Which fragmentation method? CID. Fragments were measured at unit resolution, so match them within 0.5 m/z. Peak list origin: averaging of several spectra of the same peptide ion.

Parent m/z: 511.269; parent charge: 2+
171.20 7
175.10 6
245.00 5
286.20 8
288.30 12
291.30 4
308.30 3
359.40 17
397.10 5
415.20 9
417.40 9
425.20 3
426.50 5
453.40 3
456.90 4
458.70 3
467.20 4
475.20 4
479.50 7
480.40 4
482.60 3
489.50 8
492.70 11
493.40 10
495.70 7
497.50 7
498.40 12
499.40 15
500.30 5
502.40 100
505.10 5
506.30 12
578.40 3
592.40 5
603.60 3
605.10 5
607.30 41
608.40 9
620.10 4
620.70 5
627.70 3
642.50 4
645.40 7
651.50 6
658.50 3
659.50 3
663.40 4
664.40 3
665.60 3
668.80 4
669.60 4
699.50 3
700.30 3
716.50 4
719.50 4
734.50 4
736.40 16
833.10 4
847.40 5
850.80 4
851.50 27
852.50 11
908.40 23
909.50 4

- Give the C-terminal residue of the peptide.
  Arginine, R.

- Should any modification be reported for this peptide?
  No, none.

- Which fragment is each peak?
  171.20 (b2); 175.10 (y1); 286.20 (b3); 288.30 (y2); 359.40 (y3); 397.10 (b4-H2O); 415.20 (b4); 417.40 (y7-H2O++); 498.40 (b5-H2O); 502.40 (p-H2O++); 506.30 (y4); 607.30 (y5); 608.40 (y5 13C); 645.40 (b6-H2O); 663.40 (b6); 734.50 (b7); 736.40 (y6); 847.40 (b8); 851.50 (y7); 852.50 (y7 13C); 908.40 (y8); 909.50 (y8 13C)

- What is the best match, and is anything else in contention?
  LGDETFALR (0.99)